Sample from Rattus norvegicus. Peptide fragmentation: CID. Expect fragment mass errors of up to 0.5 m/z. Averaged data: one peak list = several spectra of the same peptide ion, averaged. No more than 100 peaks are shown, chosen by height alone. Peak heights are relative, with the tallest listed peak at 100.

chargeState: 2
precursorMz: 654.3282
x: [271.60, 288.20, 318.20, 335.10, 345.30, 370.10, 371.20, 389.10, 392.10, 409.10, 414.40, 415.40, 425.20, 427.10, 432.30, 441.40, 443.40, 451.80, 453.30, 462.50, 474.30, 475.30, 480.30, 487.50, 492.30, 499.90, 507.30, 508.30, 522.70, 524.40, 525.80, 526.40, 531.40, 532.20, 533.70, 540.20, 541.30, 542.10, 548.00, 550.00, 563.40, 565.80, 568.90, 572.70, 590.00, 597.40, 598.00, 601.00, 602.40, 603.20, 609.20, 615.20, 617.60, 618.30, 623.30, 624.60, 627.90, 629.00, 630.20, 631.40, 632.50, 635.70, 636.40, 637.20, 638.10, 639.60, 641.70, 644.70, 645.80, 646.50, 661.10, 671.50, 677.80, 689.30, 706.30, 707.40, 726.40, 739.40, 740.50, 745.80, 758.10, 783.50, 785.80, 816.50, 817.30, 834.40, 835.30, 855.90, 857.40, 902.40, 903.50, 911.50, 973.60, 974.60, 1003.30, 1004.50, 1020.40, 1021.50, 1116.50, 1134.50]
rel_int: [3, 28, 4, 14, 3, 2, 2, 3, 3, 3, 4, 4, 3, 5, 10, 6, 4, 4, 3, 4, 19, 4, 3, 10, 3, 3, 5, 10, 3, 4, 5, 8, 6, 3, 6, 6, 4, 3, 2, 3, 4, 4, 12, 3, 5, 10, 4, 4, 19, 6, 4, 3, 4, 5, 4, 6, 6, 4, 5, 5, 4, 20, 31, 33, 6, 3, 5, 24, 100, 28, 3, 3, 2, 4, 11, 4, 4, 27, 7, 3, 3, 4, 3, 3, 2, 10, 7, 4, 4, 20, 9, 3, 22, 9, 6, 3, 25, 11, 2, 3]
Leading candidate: NGYAYHKGELR 0.99
PTMs: none | Theoretical neutral mass: 1306.6418 Da | Backbone bonds with an ion: 8 of 10 | Source protein: Contactin-1 (Cntn1, Q63198) | Species: Rattus norvegicus | Stretches of unproven order: G8-E9, L10-R11
Matched peaks:
288.20	y2
474.30	y4
602.40	y5
739.40	y6
902.40	y7
973.60	y8
487.50	y8++
568.90	y9++
597.40	y10++
335.10	b3
706.30	b6
834.40	b7
1020.40	b9
318.20	b3-NH3
389.10	b4-NH3
689.30	b6-NH3
1116.50	b10-NH3
645.80	precursor-H2O++
475.30	y4 13C
707.40	b6 13C
740.50	y6 13C
835.30	b7 13C
903.50	y7 13C
974.60	y8 13C
1021.50	b9 13C